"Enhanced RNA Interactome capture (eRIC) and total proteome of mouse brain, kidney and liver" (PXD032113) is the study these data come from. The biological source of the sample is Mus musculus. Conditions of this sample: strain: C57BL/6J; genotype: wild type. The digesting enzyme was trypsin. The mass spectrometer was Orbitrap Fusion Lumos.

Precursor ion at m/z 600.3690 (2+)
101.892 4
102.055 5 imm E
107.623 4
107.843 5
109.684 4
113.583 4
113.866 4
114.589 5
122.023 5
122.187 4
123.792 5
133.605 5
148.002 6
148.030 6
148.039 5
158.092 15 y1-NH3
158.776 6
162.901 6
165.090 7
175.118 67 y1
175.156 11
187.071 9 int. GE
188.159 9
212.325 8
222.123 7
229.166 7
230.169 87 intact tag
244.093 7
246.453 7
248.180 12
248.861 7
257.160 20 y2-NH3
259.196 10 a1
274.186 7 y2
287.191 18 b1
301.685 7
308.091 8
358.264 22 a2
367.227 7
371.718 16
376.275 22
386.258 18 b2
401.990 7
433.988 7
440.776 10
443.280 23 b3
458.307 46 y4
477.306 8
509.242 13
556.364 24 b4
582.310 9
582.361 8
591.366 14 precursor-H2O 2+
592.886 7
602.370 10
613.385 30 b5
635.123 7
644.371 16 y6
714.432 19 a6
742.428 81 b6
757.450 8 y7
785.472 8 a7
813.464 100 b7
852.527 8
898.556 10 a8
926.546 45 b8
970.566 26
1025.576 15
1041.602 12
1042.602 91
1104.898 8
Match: (+229.16)-GVGLGEALVR, very high
PTMs: a TMT 6/10/11-plex tag on the N-terminus; Chemical formula: C50[13C]4H95N14[15N]O15; Calculated monoisotopic mass: 1198.7237 Da; Precursor mass error: -0.2 ppm; Intensity explained: 60%; Bond coverage: 9 of 9